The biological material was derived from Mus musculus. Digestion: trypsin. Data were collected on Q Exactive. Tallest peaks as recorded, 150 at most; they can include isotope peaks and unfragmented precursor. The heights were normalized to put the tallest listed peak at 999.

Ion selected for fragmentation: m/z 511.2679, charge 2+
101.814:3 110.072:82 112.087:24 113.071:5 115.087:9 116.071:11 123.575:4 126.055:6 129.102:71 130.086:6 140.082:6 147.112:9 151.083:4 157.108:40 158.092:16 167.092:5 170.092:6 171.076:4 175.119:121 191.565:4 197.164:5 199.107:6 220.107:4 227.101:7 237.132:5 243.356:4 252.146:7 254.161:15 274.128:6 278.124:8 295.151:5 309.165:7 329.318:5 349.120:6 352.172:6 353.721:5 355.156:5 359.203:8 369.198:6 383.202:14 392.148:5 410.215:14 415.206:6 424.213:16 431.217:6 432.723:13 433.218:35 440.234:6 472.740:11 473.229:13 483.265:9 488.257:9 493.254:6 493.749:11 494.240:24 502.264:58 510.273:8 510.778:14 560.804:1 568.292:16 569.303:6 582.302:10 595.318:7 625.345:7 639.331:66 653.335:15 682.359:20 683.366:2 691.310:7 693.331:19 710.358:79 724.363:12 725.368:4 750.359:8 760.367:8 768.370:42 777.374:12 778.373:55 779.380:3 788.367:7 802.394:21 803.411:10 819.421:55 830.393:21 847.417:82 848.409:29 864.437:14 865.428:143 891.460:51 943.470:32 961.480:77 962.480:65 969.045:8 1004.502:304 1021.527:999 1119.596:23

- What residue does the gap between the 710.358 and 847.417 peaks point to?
  The distance between the peaks is 137.059, which fits the residue mass of histidine (H), 137.059.

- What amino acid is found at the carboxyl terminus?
  R = arginine.

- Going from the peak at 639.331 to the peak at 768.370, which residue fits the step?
  The gap equals 129.039 and corresponds to glutamate (E), which has a residue mass of 129.043.

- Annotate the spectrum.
    175.119 y1
  369.198 y3
  440.234 y4
  568.292 y6
  639.331 y7
  768.370 y8
  865.428 y9
  433.218 y9²⁺
  254.161 b2
  383.202 b3
  582.302 b6
  653.335 b7
  710.358 b8
  847.417 b9
  424.213 b9²⁺
  157.108 y1-H2O
  158.092 y1-NH3
  295.151 y2-NH3
  352.172 y3-NH3
  750.359 y8-H2O
  848.409 y9-NH3
  237.132 b2-NH3
  493.254 b5-H2O
  494.240 b5-NH3
  693.331 b8-NH3
  830.393 b9-NH3
  415.206 b9-H2O²⁺
  625.345 a7
  682.359 a8
  819.421 a9
  502.264 precursor-H2O²⁺
  1021.527 precursor
  110.072 immonium H
  112.087 immonium R-NH3
  683.366 a8 13C

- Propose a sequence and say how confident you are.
  - RPEAGAAGHR, 0.99

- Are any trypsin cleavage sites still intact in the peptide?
  Missed cleavages: none.